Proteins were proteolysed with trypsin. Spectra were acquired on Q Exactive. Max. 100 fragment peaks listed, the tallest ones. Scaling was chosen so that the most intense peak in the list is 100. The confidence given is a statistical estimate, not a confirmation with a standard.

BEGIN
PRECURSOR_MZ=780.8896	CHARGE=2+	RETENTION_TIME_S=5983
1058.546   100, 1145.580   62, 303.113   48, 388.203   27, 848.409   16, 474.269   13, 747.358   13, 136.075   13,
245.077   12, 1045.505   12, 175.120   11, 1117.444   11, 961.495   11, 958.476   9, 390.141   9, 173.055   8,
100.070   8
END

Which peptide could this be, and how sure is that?
MGNISPLTGTDGEIR (confidence 0.99)

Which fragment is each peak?
175.120 (y1 +R), 474.269 (y4 +GEI), 747.358 (y7 +GTD), 848.409 (y8 +T), 961.495 (y9 +L), 1058.546 (y10 +P), 1145.580 (y11 +S), 303.113 (b3 +MGN), 173.055 (internal-DG)

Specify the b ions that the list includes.
b3.

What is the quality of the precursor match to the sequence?
We calculate m/z 780.8880, so the error is +2.1 ppm.

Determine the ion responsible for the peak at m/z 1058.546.
The signal at m/z 1058.546 corresponds to y10, namely the last 10 residues (PLTGTDGEIR), charge 1+.

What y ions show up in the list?
y1, y4, y7, y8, y9, y10 and y11.